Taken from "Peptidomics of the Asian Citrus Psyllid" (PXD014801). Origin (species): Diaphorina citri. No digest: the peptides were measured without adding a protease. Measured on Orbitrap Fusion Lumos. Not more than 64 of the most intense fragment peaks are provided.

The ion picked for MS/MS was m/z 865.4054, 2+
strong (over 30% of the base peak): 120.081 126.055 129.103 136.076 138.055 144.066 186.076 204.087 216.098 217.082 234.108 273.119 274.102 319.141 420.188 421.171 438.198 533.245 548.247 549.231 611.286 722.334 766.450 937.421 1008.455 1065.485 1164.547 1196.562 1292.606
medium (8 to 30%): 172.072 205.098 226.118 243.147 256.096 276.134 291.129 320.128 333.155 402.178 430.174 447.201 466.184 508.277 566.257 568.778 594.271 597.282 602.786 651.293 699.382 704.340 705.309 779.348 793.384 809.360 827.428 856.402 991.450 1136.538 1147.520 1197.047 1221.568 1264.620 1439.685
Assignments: {"y2": 234.108, "y3": 291.129, "y4": 438.198, "y6": 566.257, "y9": 793.384, "y13": 1136.538, "y14": 1264.620, "b5": 594.271, "b6": 651.293, "b7": 722.334, "b8": 809.360, "b9": 937.421, "b10": 1008.455, "b11": 1065.485, "b11²⁺": 533.245, "b12": 1164.547, "b13": 1221.568, "b13²⁺": 611.286, "b14": 1292.606, "b15": 1439.685, "y2-H2O": 216.098, "y2-NH3": 217.082, "y3-H2O": 273.119, "y3-NH3": 274.102, "y4-H2O": 420.188, "y4-NH3": 421.171, "y6-H2O": 548.247, "y6-NH3": 549.231, "y8-H2O": 704.340, "b7-NH3": 705.309, "b12-NH3": 1147.520, "p-H2O²⁺": 856.402, "GN internal": 172.072, "FG internal": 205.098, "NK internal": 243.147, "GAF internal": 276.134, "FGN internal": 319.141, "GAFG internal": 333.155, "immonium F": 120.081, "immonium Y": 136.076}
Interpretation: MGYNKGASQAGVGAFGNT (confidence 0.99)
Chemical formula: C73H112N22O25S
Calculated monoisotopic mass: 1728.7890 Da
Matched intensity: 71%
Cleavages seen: 13 of 17
Protein match: Calponin (LOC103513027, A0A1S3D7F8)
Location: 149-166
Taxon: Diaphorina citri
Observed mass: 1728.796 Da
Stretches of unproven order: M1-N4, N17-T18